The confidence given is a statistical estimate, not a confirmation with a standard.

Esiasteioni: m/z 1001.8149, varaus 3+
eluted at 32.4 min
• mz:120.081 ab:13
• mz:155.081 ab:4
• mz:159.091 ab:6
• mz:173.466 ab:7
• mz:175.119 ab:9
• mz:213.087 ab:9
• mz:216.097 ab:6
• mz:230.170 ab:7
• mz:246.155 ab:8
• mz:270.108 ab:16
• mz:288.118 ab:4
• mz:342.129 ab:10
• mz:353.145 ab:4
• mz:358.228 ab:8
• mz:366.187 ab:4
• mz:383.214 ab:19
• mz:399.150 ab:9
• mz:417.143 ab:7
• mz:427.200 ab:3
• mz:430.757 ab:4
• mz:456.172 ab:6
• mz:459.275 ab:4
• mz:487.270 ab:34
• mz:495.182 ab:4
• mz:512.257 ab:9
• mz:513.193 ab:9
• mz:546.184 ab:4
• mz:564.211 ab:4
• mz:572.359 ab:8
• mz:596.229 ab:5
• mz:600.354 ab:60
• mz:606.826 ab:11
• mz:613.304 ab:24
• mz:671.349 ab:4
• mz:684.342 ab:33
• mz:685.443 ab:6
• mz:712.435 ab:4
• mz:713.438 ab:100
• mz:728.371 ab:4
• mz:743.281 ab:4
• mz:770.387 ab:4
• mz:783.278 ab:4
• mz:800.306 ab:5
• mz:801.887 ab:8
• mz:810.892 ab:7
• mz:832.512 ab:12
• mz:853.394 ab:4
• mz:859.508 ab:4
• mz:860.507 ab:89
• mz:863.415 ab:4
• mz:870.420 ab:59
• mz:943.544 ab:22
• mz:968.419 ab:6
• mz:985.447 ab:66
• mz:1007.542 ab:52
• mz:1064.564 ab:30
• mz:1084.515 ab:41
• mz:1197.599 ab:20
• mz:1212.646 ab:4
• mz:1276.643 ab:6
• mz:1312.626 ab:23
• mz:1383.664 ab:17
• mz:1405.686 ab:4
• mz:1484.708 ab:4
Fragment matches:
175.119	y1+
246.155	y2+
383.214	y3+
512.257	y4+
613.304	y5+
684.342	y6+
870.420	y7+
985.447	y8+
1084.515	y9+
1197.599	y10+
1312.626	y11+
1383.664	y12+
1484.708	y13+
358.228	b1+
487.270	b2+
600.354	b3+
713.438	b4+
860.507	b5+
1007.542	b6+
1064.564	b7+
1276.643	b9+
1405.686	b10+
366.187	y3-NH3+
853.394	y7-NH3+
427.200	y7-NH3++
968.419	y8-NH3+
943.544	b6-CH4SO+
1212.646	b9-CH4SO+
459.275	a2+
572.359	a3+
685.443	a4+
832.512	a5+
155.081	int(GP)
213.087	int(PD)
216.097	int(NT)
270.108	int(GPD)
288.118	int(TAD)
342.129	int(PDE)
399.150	int(GPDE)
417.143	int(M(+15.99)GPD)
456.172	int(PDEN)
120.081	imm F
159.091	imm W
230.170	intact tag
Assignment: (+229.16)-QEILFM(+15.99)GPDENTADLVDWATEHAR 99%
Chemical formula: C128[13C]4H200N33[15N]O44S; Calculated mass: 3002.4283 Da; Share of listed intensity explained: 90%; Backbone bonds with an ion: 22 of 23; Organism: Chaetomium thermophilum; Measured neutral mass: 3002.423 Da; Residues whose order the peaks leave open: P8-D9

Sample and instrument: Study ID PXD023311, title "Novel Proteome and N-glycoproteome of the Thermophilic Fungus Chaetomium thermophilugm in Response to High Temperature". Organism: Thermochaetoides thermophila. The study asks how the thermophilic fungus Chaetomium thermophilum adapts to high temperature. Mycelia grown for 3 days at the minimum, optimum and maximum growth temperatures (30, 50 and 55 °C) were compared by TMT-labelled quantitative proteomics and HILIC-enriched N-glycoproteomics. Conditions of this sample: strain: CGMCC 3.17990; material: mycelium; medium: CCM medium; time: 3 days growth; temperature: 30, 50 and 55 °C mixed in one TMT set; fraction: 9. Protein digestion was performed with trypsin. These are HCD spectra acquired on Q Exactive Plus.